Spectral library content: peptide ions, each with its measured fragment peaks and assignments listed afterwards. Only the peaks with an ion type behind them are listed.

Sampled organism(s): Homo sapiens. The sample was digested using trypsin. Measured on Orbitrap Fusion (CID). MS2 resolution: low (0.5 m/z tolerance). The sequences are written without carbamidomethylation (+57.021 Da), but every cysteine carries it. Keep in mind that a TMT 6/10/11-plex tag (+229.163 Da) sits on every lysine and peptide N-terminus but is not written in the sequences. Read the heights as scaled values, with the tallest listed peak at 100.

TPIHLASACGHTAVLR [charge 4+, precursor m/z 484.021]
mz 339.87 | intensity 100 | annotation b4++ / mz 387.26 | intensity 7 | annotation y3 / mz 396.37 | intensity 34 | annotation b5++ /
mz 431.85 | intensity 20 | annotation b6++ / mz 457.42 | intensity 14 | annotation y8++ / mz 492.69 | intensity 9 | annotation y9++ or b12+++ /
mz 536.40 | intensity 23 | annotation y10++ / mz 541.37 | intensity 44 | annotation b3 / mz 542.40 | intensity 14 | annotation b3 M+1 /
mz 559.31 | intensity 15 | annotation y5 / mz 571.98 | intensity 46 | annotation y11++ / mz 619.54 | intensity 27 | annotation b10++ or y12-H2O++ /
mz 628.50 | intensity 40 | annotation y12++
Conf.: 0.99